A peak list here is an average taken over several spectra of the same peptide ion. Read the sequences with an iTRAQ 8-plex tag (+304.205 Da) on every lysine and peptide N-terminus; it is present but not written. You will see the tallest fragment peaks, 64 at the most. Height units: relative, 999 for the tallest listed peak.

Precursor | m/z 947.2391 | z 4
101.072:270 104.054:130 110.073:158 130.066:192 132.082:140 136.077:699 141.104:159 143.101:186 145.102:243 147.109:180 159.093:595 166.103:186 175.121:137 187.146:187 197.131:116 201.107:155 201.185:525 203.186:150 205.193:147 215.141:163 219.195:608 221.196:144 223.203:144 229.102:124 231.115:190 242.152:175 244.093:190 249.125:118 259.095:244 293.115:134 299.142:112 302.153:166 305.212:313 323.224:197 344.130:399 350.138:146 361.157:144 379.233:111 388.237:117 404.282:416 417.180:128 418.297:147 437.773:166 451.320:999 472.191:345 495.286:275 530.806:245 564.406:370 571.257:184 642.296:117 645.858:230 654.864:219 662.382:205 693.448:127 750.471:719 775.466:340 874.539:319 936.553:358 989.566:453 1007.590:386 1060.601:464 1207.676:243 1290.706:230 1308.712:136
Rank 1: VGNSLVDAFTLQYYEGFPMDQVAWGEIK
Confidence: very strong, 99%
Modifications: only the fixed ones
Molecular formula: C161[13C]14H261N39[15N]2O50S
Share of listed intensity explained: 67%
Organism: Escherichia coli
Order not shown by the fragments: G2-S4, L11-V22
Fragment assignments:
m/z 101.072: imm. Q
m/z 104.054: imm. M
m/z 136.077: imm. Y
m/z 159.093: imm. W
m/z 187.146: int TL-CO
m/z 197.131: int TL-H2O
m/z 201.107: int PM-CO
m/z 215.141: int TL
m/z 229.102: int PM
m/z 231.115: int FT-H2O
m/z 242.152: int LQ
m/z 244.093: int DQ
m/z 249.125: int FT
m/z 293.115: int YE
m/z 302.153: int GFP
m/z 305.212: whole tag
m/z 344.130: int PMD
m/z 350.138: int YEG
m/z 404.282: b(1)
m/z 451.320: y(1)
m/z 472.191: int PMDQ
m/z 495.286: y(6)-H2O++
m/z 564.406: y(2)
m/z 571.257: int PMDQV
m/z 642.296: int PMDQVA
m/z 662.382: b(4)
m/z 693.448: y(3)
m/z 750.471: y(4)
m/z 775.466: b(5)
m/z 874.539: b(6)
m/z 936.553: y(5)
m/z 989.566: b(7)
m/z 1007.590: y(6)
m/z 1060.601: b(8)
m/z 1207.676: b(9)
m/z 1290.706: b(10)-H2O
m/z 1308.712: b(10)

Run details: Sample: Escherichia coli. Fragmentation: HCD.